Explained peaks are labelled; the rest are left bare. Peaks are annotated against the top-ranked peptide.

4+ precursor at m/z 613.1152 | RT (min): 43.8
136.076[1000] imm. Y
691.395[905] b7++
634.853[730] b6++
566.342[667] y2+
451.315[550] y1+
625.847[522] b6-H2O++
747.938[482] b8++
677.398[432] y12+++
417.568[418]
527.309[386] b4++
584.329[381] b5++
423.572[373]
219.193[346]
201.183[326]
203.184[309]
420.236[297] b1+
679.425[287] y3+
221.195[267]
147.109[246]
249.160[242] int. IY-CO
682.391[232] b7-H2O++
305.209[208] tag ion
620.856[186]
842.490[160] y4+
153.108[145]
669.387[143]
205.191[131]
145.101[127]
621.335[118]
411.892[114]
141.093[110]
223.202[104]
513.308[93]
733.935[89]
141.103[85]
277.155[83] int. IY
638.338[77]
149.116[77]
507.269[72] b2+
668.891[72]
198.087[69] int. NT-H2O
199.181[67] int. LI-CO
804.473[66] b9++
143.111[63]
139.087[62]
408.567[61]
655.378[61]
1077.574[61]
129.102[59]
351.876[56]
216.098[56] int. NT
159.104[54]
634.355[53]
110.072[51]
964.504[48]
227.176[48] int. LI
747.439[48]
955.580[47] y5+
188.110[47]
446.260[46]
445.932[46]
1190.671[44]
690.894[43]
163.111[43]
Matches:
1) [+304.2054]-DSNK[+304.2054]NTLIIYLDK[+304.2054] (secure, 99%)
Modified residues: an iTRAQ 8-plex tag on the N-terminus, an iTRAQ 8-plex tag on K4 and an iTRAQ 8-plex tag on K13; Error: -1.6 ppm; Share of listed intensity explained: 62%; Neutral mass: 2448.432 Da; Residues the ladder does not order: N3-K4

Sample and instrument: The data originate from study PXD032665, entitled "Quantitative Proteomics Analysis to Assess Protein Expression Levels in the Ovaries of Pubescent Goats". The sample analysed here came from Capra hircus. The peptides result from digestion with trypsin. What were the spectra measured on? Q Exactive HF.